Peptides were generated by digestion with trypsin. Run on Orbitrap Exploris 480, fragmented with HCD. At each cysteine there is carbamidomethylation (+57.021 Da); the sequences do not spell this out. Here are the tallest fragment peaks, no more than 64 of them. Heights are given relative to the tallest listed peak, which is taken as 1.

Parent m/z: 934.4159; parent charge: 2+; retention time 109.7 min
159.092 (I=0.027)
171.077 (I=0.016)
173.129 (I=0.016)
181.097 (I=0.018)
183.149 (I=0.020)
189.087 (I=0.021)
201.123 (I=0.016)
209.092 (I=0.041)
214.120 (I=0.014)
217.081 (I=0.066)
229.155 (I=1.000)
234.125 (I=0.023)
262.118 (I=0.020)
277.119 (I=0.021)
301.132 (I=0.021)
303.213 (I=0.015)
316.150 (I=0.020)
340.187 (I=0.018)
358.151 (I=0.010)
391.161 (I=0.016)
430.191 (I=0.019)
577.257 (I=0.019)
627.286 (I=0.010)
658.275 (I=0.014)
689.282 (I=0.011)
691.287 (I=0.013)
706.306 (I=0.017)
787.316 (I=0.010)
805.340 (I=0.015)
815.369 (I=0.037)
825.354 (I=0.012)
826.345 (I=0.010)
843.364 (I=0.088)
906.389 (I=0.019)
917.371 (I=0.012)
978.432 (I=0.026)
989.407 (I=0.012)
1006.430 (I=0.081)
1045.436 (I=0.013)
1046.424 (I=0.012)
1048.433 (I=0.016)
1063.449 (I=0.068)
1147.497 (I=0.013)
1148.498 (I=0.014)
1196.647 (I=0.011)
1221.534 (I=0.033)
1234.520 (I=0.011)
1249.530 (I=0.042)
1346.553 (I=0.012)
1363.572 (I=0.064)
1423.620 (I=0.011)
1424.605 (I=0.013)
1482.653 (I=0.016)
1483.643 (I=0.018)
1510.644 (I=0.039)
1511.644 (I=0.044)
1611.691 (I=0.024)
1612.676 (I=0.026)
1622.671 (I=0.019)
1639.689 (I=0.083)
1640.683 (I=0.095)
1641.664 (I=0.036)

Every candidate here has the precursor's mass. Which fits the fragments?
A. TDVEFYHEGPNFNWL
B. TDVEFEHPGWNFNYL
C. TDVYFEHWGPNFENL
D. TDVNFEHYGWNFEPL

Which one? D, TDVNFEHYGWNFEPL. Matched b and y fragment ions: 3 for A, 3 for B, 3 for C and 13 for D.

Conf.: 99%
Marked peaks: imm(W) 159.092, a(2) 189.087, internal VN 214.120, b(2) 217.081, y(2) 229.155, internal NF-CO 234.125, internal NF 262.118, internal FE 277.119, internal HY 301.132, b(3) 316.150, y(3)-H2O 340.187, internal HYG 358.151, internal NFE 391.161, b(4) 430.191, b(5) 577.257, b(6)-NH3 689.282, b(6) 706.306, a(7) 815.369, b(7)-H2O 825.354, b(7)-NH3 826.345, b(7) 843.364, a(8) 978.432, b(8)-NH3 989.407, b(8) 1006.430, b(9)-H2O 1045.436, b(9)-NH3 1046.424, b(9) 1063.449, a(10) 1221.534, b(10) 1249.530, b(11)-NH3 1346.553, b(11) 1363.572, a(12) 1482.653, b(12) 1510.644, b(12) iso1 1511.644, a(13) 1611.691, b(13)-NH3 1622.671, b(13) 1639.689, b(13) iso1 1640.683